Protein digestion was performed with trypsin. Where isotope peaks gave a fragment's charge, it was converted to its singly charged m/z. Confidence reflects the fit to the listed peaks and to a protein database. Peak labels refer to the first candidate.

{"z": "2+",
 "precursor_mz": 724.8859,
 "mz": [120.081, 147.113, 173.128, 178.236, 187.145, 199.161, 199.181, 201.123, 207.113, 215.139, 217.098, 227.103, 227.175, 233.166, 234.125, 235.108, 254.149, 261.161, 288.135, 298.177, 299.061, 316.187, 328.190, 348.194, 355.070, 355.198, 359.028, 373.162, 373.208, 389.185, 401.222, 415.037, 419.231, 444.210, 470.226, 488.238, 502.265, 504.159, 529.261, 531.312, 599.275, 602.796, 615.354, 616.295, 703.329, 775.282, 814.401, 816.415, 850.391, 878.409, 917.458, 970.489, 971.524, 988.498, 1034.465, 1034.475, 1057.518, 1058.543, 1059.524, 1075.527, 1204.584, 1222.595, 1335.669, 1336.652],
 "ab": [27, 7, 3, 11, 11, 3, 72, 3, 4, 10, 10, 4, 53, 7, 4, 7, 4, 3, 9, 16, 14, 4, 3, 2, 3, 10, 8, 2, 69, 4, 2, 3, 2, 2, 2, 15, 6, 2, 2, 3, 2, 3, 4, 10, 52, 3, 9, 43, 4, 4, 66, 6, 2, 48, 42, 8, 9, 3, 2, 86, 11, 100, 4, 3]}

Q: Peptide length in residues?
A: The peptide has 13 residues.

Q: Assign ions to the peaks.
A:
Imm-F 120.081
y1 147.113
internal LS-CO 173.128
internal TL-CO 187.145
a2 199.181
internal LS 201.123
internal FS-CO 207.113
internal TL 215.139
internal FS-H2O 217.098
internal PE 227.103
b2 227.175
internal LF-CO 233.166
internal FS 235.108
internal LF 261.161
internal LFS 348.194
y3-H2O 355.198
y3 373.208
internal LFSA 419.231
internal LSQD 444.210
y4-H2O 470.226
y4 488.238
y10-H2O^2 529.261
y11-H2O^2 602.796
b6-H2O 615.354
y5 616.295
y6 703.329
y7 816.415
y8 917.458
y9-H2O 970.489
y9 988.498
y10-H2O 1057.518
y10 1075.527
y11-H2O 1204.584
y11 1222.595
y12 1335.669

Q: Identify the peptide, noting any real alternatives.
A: LLFSATLSQDPEK, probability 99%

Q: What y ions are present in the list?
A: y1, y3, y4, y5, y6, y7, y8, y9, y10, y11 and y12.

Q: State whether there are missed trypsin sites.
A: None present.

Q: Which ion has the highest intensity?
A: What appears at m/z 1222.595 is y11, namely the last 11 residues (FSATLSQDPEK), charge 1+.

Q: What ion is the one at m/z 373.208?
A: Identity of m/z 373.208: y3 - the last 3 residues (PEK), charge 1+.